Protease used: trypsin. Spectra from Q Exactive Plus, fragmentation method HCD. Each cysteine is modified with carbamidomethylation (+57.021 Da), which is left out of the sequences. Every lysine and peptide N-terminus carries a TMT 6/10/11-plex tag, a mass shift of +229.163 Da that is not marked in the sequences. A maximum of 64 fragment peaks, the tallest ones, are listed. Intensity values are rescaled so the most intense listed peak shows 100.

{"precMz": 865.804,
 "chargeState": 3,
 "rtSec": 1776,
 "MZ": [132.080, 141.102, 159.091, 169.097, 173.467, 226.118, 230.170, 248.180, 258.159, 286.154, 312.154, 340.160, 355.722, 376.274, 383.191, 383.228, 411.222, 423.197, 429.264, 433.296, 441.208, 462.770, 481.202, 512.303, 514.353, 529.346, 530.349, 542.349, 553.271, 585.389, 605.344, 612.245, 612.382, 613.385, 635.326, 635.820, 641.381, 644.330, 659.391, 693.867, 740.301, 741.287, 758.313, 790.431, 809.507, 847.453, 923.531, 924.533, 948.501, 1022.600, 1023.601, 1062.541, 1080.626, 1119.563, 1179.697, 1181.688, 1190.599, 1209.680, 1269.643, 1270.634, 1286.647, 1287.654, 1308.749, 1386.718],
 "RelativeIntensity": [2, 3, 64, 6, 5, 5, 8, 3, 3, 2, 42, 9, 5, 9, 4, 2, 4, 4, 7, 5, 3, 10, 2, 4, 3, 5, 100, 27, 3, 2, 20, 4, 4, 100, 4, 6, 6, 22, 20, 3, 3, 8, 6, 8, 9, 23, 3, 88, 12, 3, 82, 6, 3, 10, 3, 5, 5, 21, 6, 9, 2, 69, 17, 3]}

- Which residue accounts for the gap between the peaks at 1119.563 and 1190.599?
  The spacing comes out at 71.036. That corresponds to alanine (A), residue mass 71.037.

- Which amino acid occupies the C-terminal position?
  Lysine (K).

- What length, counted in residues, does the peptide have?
  A total of 22 residues.

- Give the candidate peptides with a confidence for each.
  1) AGAIAPVDVWVPAGNTGMEPGK	confident

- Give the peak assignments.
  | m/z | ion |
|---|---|
| 141.102 | int(AP-CO) |
| 159.091 | immonium W |
| 169.097 | int(AP) |
| 226.118 | int(PAG) |
| 230.170 | cleaved tag |
| 258.159 | int(VW-CO) |
| 286.154 | int(VW) |
| 312.154 | int(PVD) |
| 340.160 | int(PAGN) |
| 376.274 | y1 |
| 383.191 | int(APVD) |
| 411.222 | int(PVDV) |
| 429.264 | b3 |
| 433.296 | y2 |
| 441.208 | int(PAGNT) |
| 514.353 | a4 |
| 530.349 | y3 |
| 542.349 | b4 |
| 585.389 | a5 |
| 613.385 | b5 |
| 635.326 | y11-H2O++ |
| 635.820 | y11-NH3++ |
| 641.381 | y4-H2O |
| 644.330 | y11++ |
| 659.391 | y4 |
| 693.867 | y12++ |
| 790.431 | y5 |
| 809.507 | b7 |
| 847.453 | y6 |
| 924.533 | b8 |
| 948.501 | y7 |
| 1023.601 | b9 |
| 1062.541 | y8 |
| 1119.563 | y9 |
| 1181.688 | a10 |
| 1190.599 | y10 |
| 1209.680 | b10 |
| 1269.643 | y11-H2O |
| 1270.634 | y11-NH3 |
| 1287.654 | y11 |
| 1308.749 | b11 |
| 1386.718 | y12 |